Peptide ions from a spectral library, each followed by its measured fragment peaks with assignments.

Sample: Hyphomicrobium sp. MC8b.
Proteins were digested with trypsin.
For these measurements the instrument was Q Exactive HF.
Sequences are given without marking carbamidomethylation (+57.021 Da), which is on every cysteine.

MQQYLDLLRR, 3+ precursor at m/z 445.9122
101.072 48 Q immonium
104.053 334 M immonium
110.071 35
112.087 51 R-NH3 immonium
115.087 26
117.037 12
120.081 56
129.066 37
129.103 54
130.086 23
136.076 195 Y immonium
146.092 14
147.113 41
149.045 132
149.074 98
158.092 13 y1-NH3
167.055 275
168.056 31
175.119 216 y1
201.123 22
212.103 23
223.064 30
225.043 92
227.023 11
229.119 27
240.096 29
243.080 28 b2-NH3
246.124 37
246.180 12
247.107 53
249.160 32
260.106 30 b2
264.134 39
274.117 24
279.198 200 y4(2+)
308.117 12
314.193 11 y2-NH3
324.987 40
341.017 82
342.199 13 internal-LDL
342.995 58
355.069 37
359.028 999
392.179 22 internal-YLD
393.251 25 y6(2+)
396.227 12
401.287 34
403.164 13
417.288 13
427.277 37 y3-NH3
429.088 25
474.783 36 y7(2+)
521.292 12
529.807 21 y8-H2O(2+)
530.303 61 y8-NH3(2+)
538.811 25 y8(2+)
540.360 57 y4-NH3
557.386 31 y4
594.329 48 y9-NH3(2+)
612.384 36
629.398 13
655.390 94 y5-NH3
768.477 41 y6-NH3
931.534 14 y7-NH3
Probability correct: 99%

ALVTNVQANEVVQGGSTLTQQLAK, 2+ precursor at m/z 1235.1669
185.128 132 b2
213.713 225
216.097 182 internal-TN
315.165 129 internal-VTN
459.292 190 y4
464.255 133
481.281 181 b5-H2O
499.287 207 b5
581.330 194 b6-NH3
598.356 201 b6
688.398 609 y6
709.392 140 b7-NH3
834.929 138
989.539 139
1103.607 999 y11
1104.595 147
1213.645 142 y12-H2O
1214.630 258 y12-NH3
1231.654 520 y12
1330.732 895 y13
1429.806 213 y14
1558.847 185 y15
1672.864 201 y16
1743.907 512 y17
Probability correct: 99%

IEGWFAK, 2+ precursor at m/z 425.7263
69.070 48
70.066 76
72.081 22
84.045 25 E-H2O immonium
84.081 83 K-NH3 immonium
86.097 999 L/I immonium
102.055 33 E immonium
110.071 60
120.081 100 F immonium
129.102 90 y1-H2O
130.065 11
130.086 49 y1-NH3
141.102 36
147.113 77 y1
157.133 43
158.093 22
159.091 112 W immonium
175.119 88
187.088 38
191.118 22
199.180 11
201.122 18 y2-NH3
215.139 146 a2
216.113 23 internal-GW-CO
218.150 117 y2
220.072 12
227.176 24
229.129 29
238.082 188
243.134 27 b2
244.107 119 internal-GW
246.156 13
266.077 190
351.167 21
355.141 32 internal-EGW-H2O
359.240 37
365.218 97 y3
373.149 56 internal-EGW
379.159 24
391.175 48 internal-GWF
472.324 129
492.239 21
585.407 40
608.314 41 y5
737.362 25 y6
Probability correct: 95%